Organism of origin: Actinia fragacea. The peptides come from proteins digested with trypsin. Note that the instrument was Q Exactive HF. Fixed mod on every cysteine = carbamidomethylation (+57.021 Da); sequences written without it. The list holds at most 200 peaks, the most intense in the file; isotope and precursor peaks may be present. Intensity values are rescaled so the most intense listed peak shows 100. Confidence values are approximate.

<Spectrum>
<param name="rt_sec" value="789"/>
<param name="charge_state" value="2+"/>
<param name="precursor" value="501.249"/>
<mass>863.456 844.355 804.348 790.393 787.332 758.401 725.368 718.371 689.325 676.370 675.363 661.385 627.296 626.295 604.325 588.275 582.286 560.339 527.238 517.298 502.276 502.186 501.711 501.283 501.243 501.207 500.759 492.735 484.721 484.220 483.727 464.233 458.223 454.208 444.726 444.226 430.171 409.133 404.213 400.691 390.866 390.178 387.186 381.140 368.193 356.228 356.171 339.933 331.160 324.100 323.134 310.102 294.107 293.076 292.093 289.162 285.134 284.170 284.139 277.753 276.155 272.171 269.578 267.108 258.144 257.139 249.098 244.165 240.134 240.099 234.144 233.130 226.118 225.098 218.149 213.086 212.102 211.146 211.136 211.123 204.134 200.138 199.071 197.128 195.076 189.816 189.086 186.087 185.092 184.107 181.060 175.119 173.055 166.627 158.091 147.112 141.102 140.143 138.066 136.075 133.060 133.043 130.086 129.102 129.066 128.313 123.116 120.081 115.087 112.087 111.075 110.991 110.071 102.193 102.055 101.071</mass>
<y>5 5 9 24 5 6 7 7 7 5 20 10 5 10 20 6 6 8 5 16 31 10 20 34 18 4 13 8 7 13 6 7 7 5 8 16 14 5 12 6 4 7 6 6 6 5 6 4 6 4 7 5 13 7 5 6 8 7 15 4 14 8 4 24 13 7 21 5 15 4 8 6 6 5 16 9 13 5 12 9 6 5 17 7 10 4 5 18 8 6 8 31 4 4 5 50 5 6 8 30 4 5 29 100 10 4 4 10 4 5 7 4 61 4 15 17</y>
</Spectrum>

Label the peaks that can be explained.
147.11: y1 | 276.16: y2 | 404.21: y3 | 517.30: y4 | 604.33: y5 | 675.36: y6 | 790.39: y7 | 444.23: y8(2+) | 212.10: b2 | 129.10: y1-18 | 130.09: y1-17 | 258.14: y2-18 | 387.19: y3-17 | 195.08: b2-17 | 310.10: b3-17 | 381.14: b4-17 | 184.11: a2 | 492.74: precursor-17(2+) | 458.22: internal-SIQE | 101.07: imm(Q) | 102.06: imm(E) | 444.73: y8(2+) isotope | 676.37: y6 isotope

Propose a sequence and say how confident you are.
{"NPDASIQEK": "99%"}

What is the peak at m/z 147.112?
You are looking at y1 at m/z 147.112, which corresponds to the last residue (K), charge 1+.

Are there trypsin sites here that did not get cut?
Zero.